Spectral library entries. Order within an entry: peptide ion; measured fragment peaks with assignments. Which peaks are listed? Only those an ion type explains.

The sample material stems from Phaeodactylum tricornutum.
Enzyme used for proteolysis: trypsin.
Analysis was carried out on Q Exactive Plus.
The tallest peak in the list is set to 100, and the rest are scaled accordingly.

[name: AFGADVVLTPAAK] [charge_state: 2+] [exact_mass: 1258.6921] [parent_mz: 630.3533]
101.071:4% (internal-GA-CO)
120.081:80% (immonium F)
129.066:4% (internal-GA)
129.102:5% (y1-H2O)
147.112:6% (y1)
169.096:5% (internal-PA)
187.107:5% (internal-DV-CO)
191.117:100% (a2)
200.138:3% (y2-H2O)
205.097:8% (internal-FG)
213.158:2% (internal-VL)
215.101:4% (internal-DV)
218.149:13% (y2)
219.112:38% (b2)
240.133:12% (internal-PAA)
244.092:16% (internal-GAD)
276.133:50% (b3)
286.140:3% (internal-ADV)
289.186:4% (y3)
314.171:6% (internal-DVV)
314.206:3% (internal-VLT)
319.175:7% (a4)
341.182:4% (internal-TPAA)
343.160:10% (internal-GADV)
347.171:4% (b4)
368.228:5% (y4-H2O)
386.239:100% (y4)
391.160:12% (internal-FGAD)
427.254:3% (internal-DVVL)
469.276:5% (y5-H2O)
487.286:27% (y5)
533.271:3% (a6)
561.262:4% (b6)
582.360:5% (y6-H2O)
600.369:29% (y6)
681.431:3% (y7-H2O)
699.437:39% (y7)
798.505:14% (y8)
913.532:19% (y9)
984.566:6% (y10)
1041.590:23% (y11)
$$$$
Certainty: confident

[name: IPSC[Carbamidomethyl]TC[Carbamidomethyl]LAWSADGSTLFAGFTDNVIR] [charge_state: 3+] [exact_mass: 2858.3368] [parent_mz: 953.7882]
197.127:8% (internal-TL-H2O)
211.143:7% (b2)
213.157:6% (internal-VI)
215.138:6% (internal-TL)
230.076:19% (internal-DN)
233.163:9% (internal-LF-CO)
244.090:10% (internal-ADG)
261.156:11% (internal-LF)
274.100:7% (internal-SAD)
288.200:7% (y2)
298.175:6% (b3)
331.125:11% (internal-TDN)
501.311:42% (y4)
616.336:8% (y5)
717.380:33% (y6)
832.365:13% (b7)
864.450:26% (y7)
903.398:57% (b8)
921.476:100% (y8)
992.513:76% (y9)
1089.490:31% (b9)
1139.572:82% (y10)
1252.650:13% (y11)
$$$$
Certainty: confident

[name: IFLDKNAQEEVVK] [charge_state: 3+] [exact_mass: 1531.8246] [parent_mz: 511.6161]
120.080:100% (immonium F)
129.102:69% (y1-H2O)
130.086:22% (y1-NH3)
147.112:34% (y1)
173.128:3% (y3²⁺)
201.123:10% (internal-LD-CO)
228.170:3% (y2-H2O)
229.117:4% (internal-LD)
233.164:61% (a2)
244.128:12% (internal-DK)
246.180:17% (y2)
261.158:18% (b2)
345.251:5% (y3)
471.254:4% (b4-H2O)
474.289:5% (y4)
522.786:9% (y9²⁺)
580.300:8% (y10²⁺)
603.337:6% (y5)
636.841:7% (y11²⁺)
710.378:6% (y12²⁺)
714.359:4% (y6-NH3)
731.392:6% (y6)
899.437:3% (y8-NH3)
916.471:22% (y8)
1044.560:3% (y9)
1159.590:6% (y10)
$$$$
Certainty: confident

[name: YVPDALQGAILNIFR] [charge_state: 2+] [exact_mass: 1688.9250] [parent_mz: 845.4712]
120.081:93% (immonium F)
136.075:79% (immonium Y)
157.133:16% (internal-AL-CO)
175.119:37% (y1)
185.092:13% (internal-PD-CO)
185.128:27% (internal-AL)
200.139:6% (internal-LN-CO)
213.086:53% (internal-PD)
228.135:6% (internal-LN)
235.143:49% (a2)
242.149:24% (internal-LQ)
245.129:20% (b2-H2O)
263.138:7% (b2)
284.123:100% (internal-PDA)
322.186:7% (y2)
397.208:19% (internal-PDAL)
549.312:15% (y4)
662.398:28% (y5)
714.401:13% (y13²⁺)
775.476:19% (y6)
903.537:89% (y8)
1031.596:55% (y9)
1144.675:18% (y10)
1215.712:21% (y11)
1330.723:7% (y12)
1427.797:30% (y13)
1428.793:34% (y13 M+1)
$$$$
Certainty: confident

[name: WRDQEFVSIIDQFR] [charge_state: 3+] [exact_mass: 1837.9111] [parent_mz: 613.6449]
158.092:10% (y1-NH3)
159.091:15% (immonium W)
173.128:40% (internal-SI-CO)
175.118:30% (y1)
187.106:7% (internal-VS)
201.123:18% (internal-SI)
229.117:6% (internal-ID)
244.092:9% (internal-DQ)
305.158:11% (y2-NH3)
322.186:19% (y2)
349.647:7% (b5-NH3²⁺)
357.176:5% (internal-IDQ)
358.162:7% (b5²⁺)
423.185:5% (b6-NH3²⁺)
431.694:7% (b6²⁺)
433.218:8% (y3-NH3)
450.244:63% (y3)
458.211:8% (b3)
548.241:7% (y4-NH3)
565.271:66% (y4)
586.270:13% (b4)
661.329:5% (y5-NH3)
678.354:100% (y5)
687.316:15% (a5)
698.286:6% (b5-NH3)
715.313:71% (b5)
791.439:32% (y6)
834.384:24% (a6)
845.361:6% (b6-NH3)
862.380:60% (b6)
878.469:96% (y7)
933.454:19% (a7)
961.449:16% (b7)
977.539:13% (y8)
1020.491:7% (a8)
1030.472:33% (b8-H2O)
1048.481:18% (b8)
1133.574:11% (a9)
1161.561:7% (b9)
$$$$
Certainty: confident